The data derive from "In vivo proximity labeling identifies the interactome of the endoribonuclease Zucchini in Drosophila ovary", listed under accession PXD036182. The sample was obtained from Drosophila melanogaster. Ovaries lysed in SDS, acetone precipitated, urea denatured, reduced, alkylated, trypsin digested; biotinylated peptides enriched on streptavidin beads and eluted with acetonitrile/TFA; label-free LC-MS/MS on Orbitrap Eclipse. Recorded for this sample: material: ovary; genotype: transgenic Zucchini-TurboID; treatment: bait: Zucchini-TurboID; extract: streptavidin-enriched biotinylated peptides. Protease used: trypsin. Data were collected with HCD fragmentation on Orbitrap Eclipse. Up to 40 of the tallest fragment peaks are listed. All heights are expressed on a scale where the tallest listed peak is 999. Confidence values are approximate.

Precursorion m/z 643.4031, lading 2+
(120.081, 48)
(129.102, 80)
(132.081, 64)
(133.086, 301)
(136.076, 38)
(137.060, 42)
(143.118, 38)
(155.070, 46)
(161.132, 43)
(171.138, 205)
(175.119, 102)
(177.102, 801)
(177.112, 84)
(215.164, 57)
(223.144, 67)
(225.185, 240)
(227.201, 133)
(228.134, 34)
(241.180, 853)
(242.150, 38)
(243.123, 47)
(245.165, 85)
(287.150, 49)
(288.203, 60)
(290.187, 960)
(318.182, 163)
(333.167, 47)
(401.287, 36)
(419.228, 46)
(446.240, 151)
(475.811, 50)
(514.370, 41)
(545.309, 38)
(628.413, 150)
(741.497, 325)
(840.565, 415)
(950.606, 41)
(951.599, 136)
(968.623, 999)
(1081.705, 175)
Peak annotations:
175.119: y1 +R
288.203: y2 +L
401.287: y3 +I
514.370: y4 +L
628.413: y5 +N
741.497: y6 +L
840.565: y7 +V
968.623: y8 +Q
1081.705: y9 +L
318.182: b2 +[+57.0215]-FL
446.240: b3 +Q
545.309: b4 +V
951.599: y8-NH3
177.102: a1
290.187: a2
228.134: int. QV
242.150: int. LQ
120.081: imm F
Leading candidate: [+57.0215]-FLQVLNLILR
Match probability: 80%